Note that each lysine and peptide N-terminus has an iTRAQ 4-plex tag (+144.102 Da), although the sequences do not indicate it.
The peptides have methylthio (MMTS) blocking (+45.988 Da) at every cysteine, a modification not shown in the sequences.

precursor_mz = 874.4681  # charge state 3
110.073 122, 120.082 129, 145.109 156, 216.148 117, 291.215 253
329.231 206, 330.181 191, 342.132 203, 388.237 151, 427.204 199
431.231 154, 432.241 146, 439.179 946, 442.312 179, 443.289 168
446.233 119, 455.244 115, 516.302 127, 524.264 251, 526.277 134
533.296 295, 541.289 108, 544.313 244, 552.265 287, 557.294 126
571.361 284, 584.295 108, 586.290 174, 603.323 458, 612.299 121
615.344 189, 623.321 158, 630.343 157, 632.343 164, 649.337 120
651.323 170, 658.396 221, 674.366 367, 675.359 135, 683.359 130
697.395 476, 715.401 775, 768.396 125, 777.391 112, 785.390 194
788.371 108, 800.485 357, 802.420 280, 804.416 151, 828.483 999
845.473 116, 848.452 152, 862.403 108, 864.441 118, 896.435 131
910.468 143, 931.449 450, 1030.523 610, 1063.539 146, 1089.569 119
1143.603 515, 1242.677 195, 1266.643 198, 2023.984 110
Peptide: ALLESGIPPEDLVLVEQAPTMVR, probability 99%
Mods: only the fixed ones; Elemental formula: C114[13C]3H197N28[15N]O36S; Matched intensity: 55%; Backbone bonds with an ion: 15 of 22; Protein: Methyltransferase domain-containing protein (DN052_04685, A0A2W1K5T5); Organism: Acidithiobacillus ferrooxidans; Measured neutral mass: 2620.382 Da; Residues the ladder does not order: P8-D11, P19-R23
Marked peaks:
tag ion: 145.109
b1: 216.148
b2: 329.231
internal-PPED: 439.179
b3: 442.312
internal-PPEDL: 552.265
b4: 571.361
y5-NH3: 586.290
y5: 603.323
b5: 658.396
y6: 674.366
b6-H2O: 697.395
b6: 715.401
y7-NH3: 785.390
y7: 802.420
b7: 828.483
y8: 931.449
y9: 1030.523
y10: 1143.603
y11: 1242.677
b11: 1266.643

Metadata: This sample is of Acidithiobacillus ferrooxidans ATCC 53993 origin. Conditions of this sample: strain: ATCC 53993; material: cells; itraq mix: control (114), adapted to 100 mM CdSO4 (115), 60 min shock in 75 mM CdSO4 (116). Protein cleavage by trypsin. Note that the instrument was TripleTOF 5600.